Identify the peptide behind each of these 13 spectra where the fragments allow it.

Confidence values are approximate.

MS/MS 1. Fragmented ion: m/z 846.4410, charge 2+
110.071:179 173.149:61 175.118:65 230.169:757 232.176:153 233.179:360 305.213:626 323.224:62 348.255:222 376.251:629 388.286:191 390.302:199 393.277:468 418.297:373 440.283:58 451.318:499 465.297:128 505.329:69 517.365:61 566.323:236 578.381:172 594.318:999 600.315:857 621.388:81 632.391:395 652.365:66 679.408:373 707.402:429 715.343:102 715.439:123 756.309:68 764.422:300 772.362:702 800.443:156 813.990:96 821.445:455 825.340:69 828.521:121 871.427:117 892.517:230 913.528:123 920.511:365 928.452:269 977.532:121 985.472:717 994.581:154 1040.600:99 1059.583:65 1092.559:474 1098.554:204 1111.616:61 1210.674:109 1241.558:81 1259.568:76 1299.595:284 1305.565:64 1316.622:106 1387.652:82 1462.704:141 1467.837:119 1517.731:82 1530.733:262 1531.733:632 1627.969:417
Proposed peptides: {"[+304.2071]-AW[+31.9898]IGGVGDC[+45.9877]K[+304.2071]": "40%"}
Assignments: {"tag ion": 305.213, "a1": 348.255, "b1": 376.251, "y1": 451.318, "a2": 566.323, "b2": 594.318, "y2": 600.315, "a3": 679.408, "b3": 707.402, "y3": 715.343, "b4": 764.422, "y4": 772.362, "b5": 821.445, "y5": 871.427, "a6": 892.517, "b6": 920.511, "y6": 928.452, "b7": 977.532, "y7": 985.472, "b8": 1092.559, "y8": 1098.554, "b9": 1241.558, "y9-NH3": 1299.595, "y9": 1316.622}

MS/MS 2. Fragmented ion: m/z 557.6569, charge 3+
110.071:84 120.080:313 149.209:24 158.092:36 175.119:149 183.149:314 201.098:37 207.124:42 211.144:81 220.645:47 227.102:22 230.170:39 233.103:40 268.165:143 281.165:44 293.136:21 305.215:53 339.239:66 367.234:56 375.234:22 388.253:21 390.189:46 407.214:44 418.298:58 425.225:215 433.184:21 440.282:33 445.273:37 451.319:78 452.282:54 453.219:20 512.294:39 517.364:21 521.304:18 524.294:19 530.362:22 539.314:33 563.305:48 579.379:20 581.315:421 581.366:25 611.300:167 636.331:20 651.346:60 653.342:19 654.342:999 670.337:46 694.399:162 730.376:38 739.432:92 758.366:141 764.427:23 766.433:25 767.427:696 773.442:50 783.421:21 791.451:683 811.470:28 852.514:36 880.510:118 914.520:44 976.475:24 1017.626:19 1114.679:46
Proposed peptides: {"[TMTpro]-FSDLIPIGVP[Oxidation]HR": "50%", "[TMTpro]-FSDLIPIGVPH[Oxidation]R": "25%"}
Assignments (first sequence): {"imm. H": 110.071, "imm. F": 120.080, "y1-NH3": 158.092, "y1": 175.119, "internal IP-CO": 183.149, "internal IP": 211.144, "internal PIG": 268.165, "tag ion": 305.215, "internal PIGV": 367.234, "y3-H2O": 407.214, "y3": 425.225, "b1": 452.282, "b2-H2O": 521.304, "y4": 524.294, "b2": 539.314, "y5": 581.315, "b3-H2O": 636.331, "b3": 654.342, "y6": 694.399, "a4": 739.432, "b4": 767.427, "y7": 791.451, "a5": 852.514, "b5": 880.510, "y9": 1017.626}

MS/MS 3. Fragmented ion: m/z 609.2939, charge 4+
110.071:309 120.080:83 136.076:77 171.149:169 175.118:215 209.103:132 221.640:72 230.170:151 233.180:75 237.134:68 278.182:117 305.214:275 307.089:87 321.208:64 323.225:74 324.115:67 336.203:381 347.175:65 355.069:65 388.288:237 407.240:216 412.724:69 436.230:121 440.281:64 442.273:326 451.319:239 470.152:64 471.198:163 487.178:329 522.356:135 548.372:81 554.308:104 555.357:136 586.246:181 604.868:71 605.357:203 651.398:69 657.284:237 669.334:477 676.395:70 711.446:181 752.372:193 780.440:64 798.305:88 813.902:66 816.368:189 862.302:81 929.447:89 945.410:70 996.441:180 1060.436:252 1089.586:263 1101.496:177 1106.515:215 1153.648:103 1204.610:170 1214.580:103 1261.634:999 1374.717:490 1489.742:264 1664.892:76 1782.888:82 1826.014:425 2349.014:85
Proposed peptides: {"VVHAFDM[+15.9949]EDLGDK[+304.2071]AVYC[+45.9877]R": "90%"}
Assignments: {"imm. H": 110.071, "imm. F": 120.080, "imm. Y": 136.076, "a2": 171.149, "y1": 175.118, "internal HA": 209.103, "internal VH": 237.134, "tag ion": 305.214, "y2-NH3": 307.089, "y2": 324.115, "b3": 336.203, "b4": 407.240, "y3-NH3": 470.152, "internal HAFD": 471.198, "y3": 487.178, "b5": 554.308, "y4": 586.246, "internal GDK[+304.2071]": 605.357, "y5": 657.284, "b6": 669.334, "internal GDK[+304.2071]A": 676.395, "b7-CH4SO": 752.372, "b7": 816.368, "b8": 945.410, "b9-CH4SO": 996.441, "b9": 1060.436, "y6": 1089.586, "y7": 1204.610, "y8": 1261.634, "y9": 1374.717, "y10": 1489.742}

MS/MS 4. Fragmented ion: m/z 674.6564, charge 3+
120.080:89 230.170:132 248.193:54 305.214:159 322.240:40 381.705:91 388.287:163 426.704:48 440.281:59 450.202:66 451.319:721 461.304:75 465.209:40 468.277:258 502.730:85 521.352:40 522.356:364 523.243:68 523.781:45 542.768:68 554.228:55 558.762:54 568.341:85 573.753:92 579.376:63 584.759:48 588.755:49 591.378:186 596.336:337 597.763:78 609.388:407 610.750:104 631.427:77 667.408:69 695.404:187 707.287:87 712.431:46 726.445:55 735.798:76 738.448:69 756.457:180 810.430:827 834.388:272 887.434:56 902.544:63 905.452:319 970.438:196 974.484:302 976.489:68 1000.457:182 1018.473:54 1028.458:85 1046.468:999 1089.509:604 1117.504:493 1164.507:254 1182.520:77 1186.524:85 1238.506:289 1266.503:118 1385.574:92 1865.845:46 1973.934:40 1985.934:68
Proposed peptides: {"[TMTpro]-YQVDPDAC[Methylthio]FSAK[TMTpro] and an aluminium ion in place of three protons (+23.958 Da), position not fixed by the fragments": "40%"}
Assignments: {"imm. F": 120.080, "tag ion": 305.214, "a1": 440.281, "y1": 451.319, "b1": 468.277, "y2": 522.356, "a2": 568.341, "y3-H2O": 591.378, "b2": 596.336, "y8-H2O^2": 597.763, "y3": 609.388, "a3": 667.408, "b3": 695.404, "y4-H2O": 738.448, "y4": 756.457, "b4": 810.430, "y5-H2O": 887.434, "y5": 905.452, "y6": 976.489, "a6": 1018.473, "b6-H2O": 1028.458, "b6": 1046.468, "a7": 1089.509, "b7": 1117.504, "a8": 1238.506, "b8": 1266.503}

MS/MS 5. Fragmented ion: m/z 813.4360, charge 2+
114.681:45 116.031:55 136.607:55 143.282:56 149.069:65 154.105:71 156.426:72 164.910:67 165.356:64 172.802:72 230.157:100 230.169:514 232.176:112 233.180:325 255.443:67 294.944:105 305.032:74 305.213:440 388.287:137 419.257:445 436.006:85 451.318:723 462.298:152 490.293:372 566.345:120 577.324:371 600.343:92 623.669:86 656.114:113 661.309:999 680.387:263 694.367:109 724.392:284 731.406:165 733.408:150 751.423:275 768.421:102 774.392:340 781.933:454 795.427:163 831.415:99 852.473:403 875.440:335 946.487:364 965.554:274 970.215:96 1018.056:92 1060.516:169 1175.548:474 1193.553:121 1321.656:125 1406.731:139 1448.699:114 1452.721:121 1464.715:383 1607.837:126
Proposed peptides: {"[TMTpro]-D[Dehydrated]GSDITANDK[TMTpro]": "35%", "[TMTpro]-DGSD[Dehydrated]ITANDK[TMTpro]": "35%", "[TMTpro]-DGS[Dehydrated]DITANDK[TMTpro]": "15%"}
Assignments (first sequence): {"tag ion": 305.213, "y1": 451.318, "y2": 566.345, "b4": 661.309, "y3": 680.387, "y4-H2O": 733.408, "y4": 751.423, "b5": 774.392, "y5": 852.473, "b6": 875.440, "y6": 965.554, "b8": 1060.516, "b9": 1175.548}

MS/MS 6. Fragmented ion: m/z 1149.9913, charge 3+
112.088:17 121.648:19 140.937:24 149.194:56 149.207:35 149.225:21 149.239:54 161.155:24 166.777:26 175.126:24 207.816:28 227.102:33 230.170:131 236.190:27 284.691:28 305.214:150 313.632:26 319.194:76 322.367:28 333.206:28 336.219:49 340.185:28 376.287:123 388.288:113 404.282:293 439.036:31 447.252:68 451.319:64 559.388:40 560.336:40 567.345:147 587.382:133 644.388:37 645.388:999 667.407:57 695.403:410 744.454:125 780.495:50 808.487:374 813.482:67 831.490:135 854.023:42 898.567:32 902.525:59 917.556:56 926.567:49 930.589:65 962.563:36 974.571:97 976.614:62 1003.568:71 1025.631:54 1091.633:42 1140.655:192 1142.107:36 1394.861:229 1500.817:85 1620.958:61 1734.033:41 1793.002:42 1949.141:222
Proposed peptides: {"[TMTpro]-VYQIPGK[TMTpro]PEIVDPASELTASVPN[Ammonia-loss]K[TMTpro]": "75%"}
Assignments: {"internal PE": 227.102, "tag ion": 305.214, "internal PEI": 340.185, "a1": 376.287, "b1": 404.282, "y1": 451.319, "b2": 567.345, "internal PGK[TMTpro]": 587.382, "y3": 645.388, "a3": 667.407, "b3": 695.403, "y4": 744.454, "a4": 780.495, "b4": 808.487, "y5-H2O": 813.482, "y5": 831.490, "y6": 902.525, "internal PGK[TMTpro]PEI": 926.567, "b6": 962.563, "b12^2": 974.571, "y7": 1003.568, "b7": 1394.861, "y12": 1500.817, "b9": 1620.958, "b10": 1734.033}

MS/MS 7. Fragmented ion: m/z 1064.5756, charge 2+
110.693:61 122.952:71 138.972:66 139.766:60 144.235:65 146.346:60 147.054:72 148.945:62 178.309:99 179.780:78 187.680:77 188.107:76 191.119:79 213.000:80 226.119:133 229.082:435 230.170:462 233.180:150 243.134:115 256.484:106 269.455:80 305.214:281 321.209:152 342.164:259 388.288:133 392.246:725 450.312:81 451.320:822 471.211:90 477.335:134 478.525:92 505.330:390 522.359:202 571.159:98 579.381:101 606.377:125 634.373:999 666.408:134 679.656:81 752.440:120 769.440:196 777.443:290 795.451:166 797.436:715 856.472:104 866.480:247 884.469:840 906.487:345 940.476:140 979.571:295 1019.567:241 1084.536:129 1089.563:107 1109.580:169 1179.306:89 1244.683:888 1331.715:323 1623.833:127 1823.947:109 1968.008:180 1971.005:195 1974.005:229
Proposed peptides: {"[TMTpro]-SIEYSPQLED[Dehydrated]ASAK[TMTpro]": "40%", "[TMTpro]-SIEYSPQLE[Dehydrated]DASAK[TMTpro]": "25%", "[TMTpro]-SIEYSPQLEDAS[Dehydrated]AK[TMTpro]": "20%"}
Assignments (first sequence): {"internal PQ": 226.119, "internal IE": 243.134, "tag ion": 305.214, "b1": 392.246, "y1": 451.320, "a2": 477.335, "b2": 505.330, "y2": 522.359, "a3": 606.377, "b3": 634.373, "a4": 769.440, "y5": 777.443, "b4": 797.436, "a5": 856.472, "b5": 884.469, "y6": 906.487, "y7": 1019.567, "b7": 1109.580, "y9": 1244.683, "y10": 1331.715, "y12": 1623.833}

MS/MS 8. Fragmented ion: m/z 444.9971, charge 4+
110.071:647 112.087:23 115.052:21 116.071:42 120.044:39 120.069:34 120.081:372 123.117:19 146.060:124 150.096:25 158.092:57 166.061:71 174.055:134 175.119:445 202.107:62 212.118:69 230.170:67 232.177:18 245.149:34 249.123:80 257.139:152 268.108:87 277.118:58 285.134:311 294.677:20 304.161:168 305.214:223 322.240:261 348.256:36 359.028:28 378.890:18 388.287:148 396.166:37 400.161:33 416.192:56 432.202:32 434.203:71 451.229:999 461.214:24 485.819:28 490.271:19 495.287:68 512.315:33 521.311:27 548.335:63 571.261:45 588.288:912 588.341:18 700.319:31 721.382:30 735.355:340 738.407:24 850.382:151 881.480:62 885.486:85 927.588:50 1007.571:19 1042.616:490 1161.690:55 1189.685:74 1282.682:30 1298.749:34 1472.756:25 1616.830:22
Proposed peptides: {"[TMTpro]-W[Trp->Kynurenin]K[TMTpro]DFHFER": "90%"}
Assignments: {"imm. H": 110.071, "imm. R-NH3": 112.087, "imm. F": 120.081, "y1-NH3": 158.092, "y1": 175.119, "internal FE-CO": 249.123, "internal FH-CO": 257.139, "internal FE": 277.118, "internal FH": 285.134, "y2": 304.161, "tag ion": 305.214, "internal DFH": 400.161, "internal FHF": 432.202, "y3-NH3": 434.203, "y3": 451.229, "b1": 495.287, "internal K[TMTpro]D": 548.335, "y4-NH3": 571.261, "y4": 588.288, "y5": 735.355, "y6": 850.382, "b2": 927.588, "b3": 1042.616, "a4": 1161.690, "b4": 1189.685, "y7": 1282.682}

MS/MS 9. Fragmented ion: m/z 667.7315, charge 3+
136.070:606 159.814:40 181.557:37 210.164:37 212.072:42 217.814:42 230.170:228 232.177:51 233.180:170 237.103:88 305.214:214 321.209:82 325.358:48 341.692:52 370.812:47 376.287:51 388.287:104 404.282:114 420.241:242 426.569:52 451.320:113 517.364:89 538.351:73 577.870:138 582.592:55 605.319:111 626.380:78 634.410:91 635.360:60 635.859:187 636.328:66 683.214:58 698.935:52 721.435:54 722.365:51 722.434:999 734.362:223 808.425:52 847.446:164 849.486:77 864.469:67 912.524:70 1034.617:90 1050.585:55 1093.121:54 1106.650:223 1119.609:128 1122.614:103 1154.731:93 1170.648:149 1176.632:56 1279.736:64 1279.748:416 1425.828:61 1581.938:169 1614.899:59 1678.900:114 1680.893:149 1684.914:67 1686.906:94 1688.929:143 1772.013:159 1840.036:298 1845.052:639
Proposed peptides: {"[TMTpro]-N[Deamidated]GQEIK[TMTpro]PSSK[TMTpro]": "99%"}
Assignments: {"tag ion": 305.214, "b1": 420.241, "y1": 451.320, "y2": 538.351, "y5^2": 577.870, "b3": 605.319, "y6^2": 634.410, "y7^2": 698.935, "y4": 722.434, "b4": 734.362, "b5": 847.446, "y5": 1154.731, "b6": 1279.748, "y9": 1581.938}

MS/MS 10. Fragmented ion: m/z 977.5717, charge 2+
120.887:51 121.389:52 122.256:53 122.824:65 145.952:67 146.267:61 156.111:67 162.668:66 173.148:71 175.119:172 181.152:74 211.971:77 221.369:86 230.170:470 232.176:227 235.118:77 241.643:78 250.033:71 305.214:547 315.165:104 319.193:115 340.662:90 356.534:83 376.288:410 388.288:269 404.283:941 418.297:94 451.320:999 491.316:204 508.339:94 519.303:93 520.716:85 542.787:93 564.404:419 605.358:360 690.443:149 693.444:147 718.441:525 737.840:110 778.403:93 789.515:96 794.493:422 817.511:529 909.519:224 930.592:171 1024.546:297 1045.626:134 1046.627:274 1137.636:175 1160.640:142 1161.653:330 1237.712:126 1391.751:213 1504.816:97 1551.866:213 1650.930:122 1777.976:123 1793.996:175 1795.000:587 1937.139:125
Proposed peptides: {"[TMTpro]-VSNLVIDDTELK[TMTpro]": "99%"}
Assignments: {"tag ion": 305.214, "internal SNL": 315.165, "a1": 376.288, "b1": 404.283, "y1": 451.320, "b2": 491.316, "y2": 564.404, "b3": 605.358, "a4": 690.443, "y3": 693.444, "b4": 718.441, "a5": 789.515, "y4": 794.493, "b5": 817.511, "y5": 909.519, "b6": 930.592, "y6": 1024.546, "b7": 1045.626, "y7": 1137.636, "b8": 1160.640}

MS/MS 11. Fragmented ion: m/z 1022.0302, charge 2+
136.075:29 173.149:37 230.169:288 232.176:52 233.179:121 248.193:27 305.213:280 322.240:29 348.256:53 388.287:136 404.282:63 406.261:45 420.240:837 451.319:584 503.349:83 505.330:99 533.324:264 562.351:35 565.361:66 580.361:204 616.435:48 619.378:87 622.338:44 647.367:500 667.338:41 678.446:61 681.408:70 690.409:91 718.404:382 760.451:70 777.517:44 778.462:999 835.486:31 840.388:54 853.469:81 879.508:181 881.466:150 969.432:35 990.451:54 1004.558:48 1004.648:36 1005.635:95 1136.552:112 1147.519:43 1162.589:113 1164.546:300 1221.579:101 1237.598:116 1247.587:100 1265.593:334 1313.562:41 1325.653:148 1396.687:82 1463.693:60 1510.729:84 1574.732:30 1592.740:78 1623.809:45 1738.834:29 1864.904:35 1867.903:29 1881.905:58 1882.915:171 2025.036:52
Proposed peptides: {"[TMTpro]-DINAYN[Ammonia-loss]GETPTEK[TMTpro]": "70%"}
Assignments: {"imm. Y": 136.075, "tag ion": 305.213, "b1": 420.240, "y1": 451.319, "a2": 505.330, "b2": 533.324, "y2-H2O": 562.351, "y2": 580.361, "a3": 619.378, "b3": 647.367, "y3": 681.408, "a4": 690.409, "b4": 718.404, "y4-H2O": 760.451, "y4": 778.462, "a5": 853.469, "y5": 879.508, "b5": 881.466, "a8": 1136.552, "b8-NH3": 1147.519, "y8": 1162.589, "b8": 1164.546, "a9": 1237.598, "b9-H2O": 1247.587, "b9": 1265.593, "y9": 1325.653, "y10": 1396.687, "b11": 1463.693, "y11": 1510.729, "b12-H2O": 1574.732, "b12": 1592.740, "y12": 1623.809}

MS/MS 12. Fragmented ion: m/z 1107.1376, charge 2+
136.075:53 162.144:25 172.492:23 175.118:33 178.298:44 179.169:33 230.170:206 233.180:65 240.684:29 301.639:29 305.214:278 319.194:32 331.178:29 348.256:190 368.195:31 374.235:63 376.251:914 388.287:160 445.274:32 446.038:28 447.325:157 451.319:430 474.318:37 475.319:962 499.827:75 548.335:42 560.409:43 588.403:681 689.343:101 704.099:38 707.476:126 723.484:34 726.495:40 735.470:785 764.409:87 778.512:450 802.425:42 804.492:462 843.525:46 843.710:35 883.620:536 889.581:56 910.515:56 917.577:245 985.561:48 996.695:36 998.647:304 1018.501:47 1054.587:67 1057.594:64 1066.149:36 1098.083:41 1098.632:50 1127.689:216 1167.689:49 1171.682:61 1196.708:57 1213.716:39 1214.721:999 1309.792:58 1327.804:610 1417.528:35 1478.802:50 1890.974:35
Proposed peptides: {"[+304.2071]-AVLFC[+45.9877]LSEDK[+304.2071]K[+304.2071] selected as M+2": "90%"}
Assignments: {"tag ion": 305.214, "a1": 348.256, "b1": 376.251, "a2": 447.325, "y1": 451.319, "b2": 475.319, "internal DK[+304.2071]": 548.335, "a3": 560.409, "b3": 588.403, "a4": 707.476, "b4": 735.470, "internal SEDK[+304.2071]": 764.409, "y2": 883.620, "y3": 998.647, "y4": 1127.689, "y5-H2O": 1196.708, "y5": 1214.721, "y6-H2O": 1309.792, "y6": 1327.804}

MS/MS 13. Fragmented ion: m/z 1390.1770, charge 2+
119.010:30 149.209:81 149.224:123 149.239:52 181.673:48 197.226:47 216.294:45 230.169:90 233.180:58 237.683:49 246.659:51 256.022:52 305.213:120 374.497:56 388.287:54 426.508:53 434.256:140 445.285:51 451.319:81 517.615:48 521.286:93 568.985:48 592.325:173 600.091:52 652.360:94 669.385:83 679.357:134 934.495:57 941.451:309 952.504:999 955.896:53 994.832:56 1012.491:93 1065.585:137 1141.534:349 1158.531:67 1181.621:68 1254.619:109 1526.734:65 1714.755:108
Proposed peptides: {"[TMTpro]-ESASFDAEISEEDIPGEW[Dioxidation]K[TMTpro]": "90%"}
Assignments: {"tag ion": 305.213, "b1": 434.256, "y1": 451.319, "b2": 521.286, "b3": 592.325, "y2-NH3": 652.360, "y2": 669.385, "b4": 679.357, "y5-H2O": 934.495, "b6": 941.451, "y5": 952.504, "b7": 1012.491, "y6": 1065.585, "b8": 1141.534, "b9": 1254.619, "b13": 1714.755}

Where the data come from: The analysed material came from Mus musculus. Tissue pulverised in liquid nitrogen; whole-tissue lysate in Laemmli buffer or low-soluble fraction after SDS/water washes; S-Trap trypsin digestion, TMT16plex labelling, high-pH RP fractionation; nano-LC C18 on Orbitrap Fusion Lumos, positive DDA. Protease: trypsin. MS used: Orbitrap Fusion Lumos.